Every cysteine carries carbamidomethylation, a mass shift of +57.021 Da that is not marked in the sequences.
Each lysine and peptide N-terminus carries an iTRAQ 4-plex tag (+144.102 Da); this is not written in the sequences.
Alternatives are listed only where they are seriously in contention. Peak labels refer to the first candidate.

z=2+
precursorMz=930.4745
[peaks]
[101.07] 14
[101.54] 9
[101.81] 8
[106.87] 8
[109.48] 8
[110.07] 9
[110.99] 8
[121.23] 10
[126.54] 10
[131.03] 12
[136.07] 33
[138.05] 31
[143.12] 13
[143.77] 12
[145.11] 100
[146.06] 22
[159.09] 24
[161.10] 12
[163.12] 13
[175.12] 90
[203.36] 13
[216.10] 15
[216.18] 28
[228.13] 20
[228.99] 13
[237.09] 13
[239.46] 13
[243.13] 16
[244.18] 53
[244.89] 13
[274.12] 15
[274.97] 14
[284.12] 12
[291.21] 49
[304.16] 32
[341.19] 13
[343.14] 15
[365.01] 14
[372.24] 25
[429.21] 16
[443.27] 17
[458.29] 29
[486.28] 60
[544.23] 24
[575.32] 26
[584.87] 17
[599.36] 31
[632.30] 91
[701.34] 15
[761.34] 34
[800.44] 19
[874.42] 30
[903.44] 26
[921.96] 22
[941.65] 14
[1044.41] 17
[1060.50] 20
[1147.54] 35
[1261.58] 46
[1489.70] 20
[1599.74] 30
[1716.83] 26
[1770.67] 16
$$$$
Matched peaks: 101.07 Q immonium, 145.11 whole tag, 159.09 W immonium, 175.12 y1, 216.18 a1, 228.13 internal NL, 243.13 internal LE, 244.18 b1, 274.12 internal SW, 304.16 y2, 372.24 b2, 429.21 internal WLE, 458.29 a3, 486.28 b3, 544.23 y4-NH3, 599.36 b4, 632.30 y5, 761.34 y6, 800.44 b6, 874.42 y7, 921.96 parent-NH3^2, 1060.50 y8, 1147.54 y9, 1261.58 y10, 1599.74 y13-NH3
First choice: VQNLNSWLEAQEER
Reliability: 99%
Modifications: only the fixed ones | Elemental formula: C77[13C]3H126N23[15N]O27 | Error: +2.6 ppm | Bonds covered: 11 of 13 | Order not shown by the fragments: A10-E12

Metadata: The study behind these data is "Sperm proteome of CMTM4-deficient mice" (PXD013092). Taxon: Mus musculus. Experimental condition: material: sperm; itraq mix: Cmtm4 knockout and wild type. The protease here was trypsin. Spectrometer: Q Exactive.